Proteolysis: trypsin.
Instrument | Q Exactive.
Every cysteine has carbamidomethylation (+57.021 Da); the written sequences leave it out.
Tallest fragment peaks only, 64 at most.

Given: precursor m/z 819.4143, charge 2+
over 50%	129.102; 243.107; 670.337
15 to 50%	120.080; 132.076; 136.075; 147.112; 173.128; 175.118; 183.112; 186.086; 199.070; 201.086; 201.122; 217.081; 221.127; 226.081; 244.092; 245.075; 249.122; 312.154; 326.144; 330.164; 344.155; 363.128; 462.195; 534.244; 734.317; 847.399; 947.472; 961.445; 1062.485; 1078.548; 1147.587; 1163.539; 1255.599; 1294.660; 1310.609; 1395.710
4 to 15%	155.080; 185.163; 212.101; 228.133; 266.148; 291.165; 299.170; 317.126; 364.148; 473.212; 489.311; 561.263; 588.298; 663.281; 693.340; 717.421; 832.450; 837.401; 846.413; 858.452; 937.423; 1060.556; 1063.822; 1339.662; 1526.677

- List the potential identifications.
  NQTFSIDDIDSVRK
Certainty: probable, 90%

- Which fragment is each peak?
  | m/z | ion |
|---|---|
| 120.080 | imm. F |
| 129.102 | y1-H2O |
| 147.112 | y1 |
| 226.081 | b2-NH3 |
| 243.107 | b2 |
| 326.144 | b3-H2O |
| 344.155 | b3 |
| 473.212 | b4-H2O |
| 489.311 | y4 |
| 717.421 | y6 |
| 832.450 | y7 |
| 947.472 | y8 |
| 1060.556 | y9 |
| 1147.587 | y10 |
| 1294.660 | y11 |
| 1395.710 | y12 |
Apparently also in the isolation window: ISEFTTNLAEEEEK [z=2] - b2 201.122, b3 330.164, y5 663.281, y6 734.317, y7 847.399, y8 961.445, y9 1062.485, y10 1163.539, y11 1310.609, y13 1526.677